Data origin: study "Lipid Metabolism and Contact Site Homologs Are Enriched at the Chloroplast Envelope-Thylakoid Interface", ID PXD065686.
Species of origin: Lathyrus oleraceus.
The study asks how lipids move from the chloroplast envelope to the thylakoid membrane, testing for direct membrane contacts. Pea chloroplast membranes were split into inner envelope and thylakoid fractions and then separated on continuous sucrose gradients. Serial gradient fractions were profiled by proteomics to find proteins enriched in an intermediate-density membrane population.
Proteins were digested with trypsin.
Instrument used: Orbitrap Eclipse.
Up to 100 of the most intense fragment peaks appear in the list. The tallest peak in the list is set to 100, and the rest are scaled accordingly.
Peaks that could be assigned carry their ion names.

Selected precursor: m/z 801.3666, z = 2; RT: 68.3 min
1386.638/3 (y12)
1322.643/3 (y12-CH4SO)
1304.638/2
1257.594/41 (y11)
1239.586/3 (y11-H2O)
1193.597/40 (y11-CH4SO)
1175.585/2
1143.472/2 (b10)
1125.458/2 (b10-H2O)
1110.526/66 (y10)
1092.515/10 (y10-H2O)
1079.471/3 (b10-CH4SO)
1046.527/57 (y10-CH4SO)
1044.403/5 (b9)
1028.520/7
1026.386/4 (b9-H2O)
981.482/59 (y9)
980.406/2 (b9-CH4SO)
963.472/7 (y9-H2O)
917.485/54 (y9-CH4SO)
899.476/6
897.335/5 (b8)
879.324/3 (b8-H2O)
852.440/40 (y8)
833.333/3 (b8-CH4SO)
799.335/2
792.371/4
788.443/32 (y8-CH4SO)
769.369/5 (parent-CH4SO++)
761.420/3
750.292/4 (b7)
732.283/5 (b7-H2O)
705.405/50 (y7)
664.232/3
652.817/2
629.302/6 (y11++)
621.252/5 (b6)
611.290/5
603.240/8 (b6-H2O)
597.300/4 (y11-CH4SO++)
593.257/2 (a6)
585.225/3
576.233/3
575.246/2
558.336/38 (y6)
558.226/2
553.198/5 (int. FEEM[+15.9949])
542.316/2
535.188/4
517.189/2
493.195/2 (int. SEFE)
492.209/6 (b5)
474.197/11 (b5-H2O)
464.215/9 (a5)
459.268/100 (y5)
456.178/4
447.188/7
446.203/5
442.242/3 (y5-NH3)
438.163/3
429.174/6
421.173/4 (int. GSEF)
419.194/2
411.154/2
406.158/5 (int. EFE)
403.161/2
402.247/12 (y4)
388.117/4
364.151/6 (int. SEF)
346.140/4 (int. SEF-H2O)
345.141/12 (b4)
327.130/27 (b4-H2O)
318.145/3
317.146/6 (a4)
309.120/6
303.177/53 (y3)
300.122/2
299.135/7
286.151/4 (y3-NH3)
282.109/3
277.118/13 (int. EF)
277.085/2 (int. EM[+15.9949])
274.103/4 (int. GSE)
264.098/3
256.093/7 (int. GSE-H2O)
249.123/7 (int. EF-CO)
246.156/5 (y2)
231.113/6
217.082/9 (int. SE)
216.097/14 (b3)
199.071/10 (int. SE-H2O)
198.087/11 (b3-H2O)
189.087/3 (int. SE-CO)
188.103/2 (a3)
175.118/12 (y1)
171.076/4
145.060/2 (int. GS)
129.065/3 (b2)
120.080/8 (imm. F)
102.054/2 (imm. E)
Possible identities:
1) AGSEFEEM[+15.9949]FVGVGAR (firm)
Modifications: oxidation on M8; Calculated monoisotopic mass: 1600.7192 Da; Precursor mass error: -0.3 ppm; Share of listed intensity explained: 88%; Bonds covered: 13 of 14; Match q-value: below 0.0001; Observed mass: 1600.719 Da; Order taken from the database: A1-G2